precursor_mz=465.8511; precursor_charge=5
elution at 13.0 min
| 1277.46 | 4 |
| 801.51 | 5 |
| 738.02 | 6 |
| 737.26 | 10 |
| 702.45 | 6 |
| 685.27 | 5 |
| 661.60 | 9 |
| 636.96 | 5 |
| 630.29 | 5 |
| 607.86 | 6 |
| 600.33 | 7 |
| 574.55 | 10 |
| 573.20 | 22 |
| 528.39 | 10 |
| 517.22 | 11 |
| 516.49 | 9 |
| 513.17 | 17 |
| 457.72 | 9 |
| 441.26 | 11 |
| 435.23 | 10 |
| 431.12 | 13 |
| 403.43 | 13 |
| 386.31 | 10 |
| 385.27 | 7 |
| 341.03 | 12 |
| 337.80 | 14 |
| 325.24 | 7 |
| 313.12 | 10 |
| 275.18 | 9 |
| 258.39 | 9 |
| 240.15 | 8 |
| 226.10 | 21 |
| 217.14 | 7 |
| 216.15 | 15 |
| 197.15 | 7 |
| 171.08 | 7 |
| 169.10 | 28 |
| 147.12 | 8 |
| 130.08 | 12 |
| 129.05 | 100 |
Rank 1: unknown

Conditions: Origin (species): Mus musculus. Brain subcellular fractionation gave CHAPS-solubilised synaptic membranes; co-IP used anti-CTNND2 or IgG cross-linked to protein G magnetic beads; on-bead trypsin/LysC digestion; C18 StageTip desalting; LC-MS/MS on an Orbitrap Fusion. Sample conditions: strain: Swiss; material: brain synaptic membrane fraction; time: postnatal day 15. Enzyme used for proteolysis: trypsin. Setup: Orbitrap Fusion, HCD. Fragment tolerance: 0.5 m/z.